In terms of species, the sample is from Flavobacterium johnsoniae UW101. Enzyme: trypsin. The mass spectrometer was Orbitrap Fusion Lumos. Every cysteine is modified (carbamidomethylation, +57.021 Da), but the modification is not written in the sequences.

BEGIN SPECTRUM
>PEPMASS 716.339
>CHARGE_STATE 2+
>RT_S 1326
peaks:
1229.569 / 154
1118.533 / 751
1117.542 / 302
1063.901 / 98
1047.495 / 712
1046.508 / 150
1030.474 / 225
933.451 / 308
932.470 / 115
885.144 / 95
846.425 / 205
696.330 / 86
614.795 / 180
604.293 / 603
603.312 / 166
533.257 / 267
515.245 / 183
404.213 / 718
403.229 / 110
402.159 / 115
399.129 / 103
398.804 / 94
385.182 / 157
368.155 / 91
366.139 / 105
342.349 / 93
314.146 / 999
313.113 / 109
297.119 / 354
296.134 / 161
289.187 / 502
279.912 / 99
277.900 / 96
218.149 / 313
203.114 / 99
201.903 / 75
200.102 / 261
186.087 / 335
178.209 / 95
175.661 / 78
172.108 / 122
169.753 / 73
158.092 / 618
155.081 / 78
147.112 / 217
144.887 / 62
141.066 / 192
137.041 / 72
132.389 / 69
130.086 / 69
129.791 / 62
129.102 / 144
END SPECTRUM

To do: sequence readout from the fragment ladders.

Precursor record: m/z 716.339 | charge 2+ | neutral mass 1430.663 Da.

Start at 19.018 (water plus a proton) and follow the y series from the C-terminus:
y1 147.112: +128.094 = K
y2 218.149: +71.037 = A
y3 289.187: +71.038 = A
y4 404.213: +115.026 = maybe D
y5 533.257: +129.044 = E
y6 604.293: +71.036 = A
y8 846.425: +242.132 = a gap that may be E + L/I, or K + N (this step gives no order)
y9 933.451: +87.026 = S
y10 1047.495: +114.044 = N
y11 1118.533: +71.038 = A
From the end of the y ladder to the whole peptide (MH+): 313.14 = residues left unassigned

b ions, from the N-terminus, starting at a proton (1.007):
b2 186.087: +185.080 = a gap that may be A + N, or G + Q (this step gives no order)
b3 314.146: +128.059 = Q
b4 385.182: +71.036 = A

Partial sequence: [185.080 Da]QANS[242.132 Da]AE[115.026 Da]AAK.

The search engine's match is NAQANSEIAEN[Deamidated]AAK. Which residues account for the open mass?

185.080 = NA (calculated 185.080)
242.132 = EI (calculated 242.127)
115.026 = N[Deamidated] (calculated 115.027)
Peptide mass: 1430.664 Da (calculated).

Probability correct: 98%
Labelled peaks:
  129.102 y1-H2O
  130.086 y1-NH3
  147.112 y1
  158.092 a2
  172.108 AQ-CO internal
  186.087 b2
  200.102 AQ internal
  218.149 y2
  289.187 y3
  296.134 b3-H2O
  297.119 b3-NH3
  314.146 b3
  368.155 b4-NH3
  385.182 b4
  402.159 ANSE internal
  404.213 y4
  515.245 y5-H2O
  533.257 y5
  604.293 y6
  614.795 y12-H2O++
  846.425 y8
  933.451 y9
  1030.474 y10-NH3
  1047.495 y10
  1118.533 y11
  1229.569 y12-NH3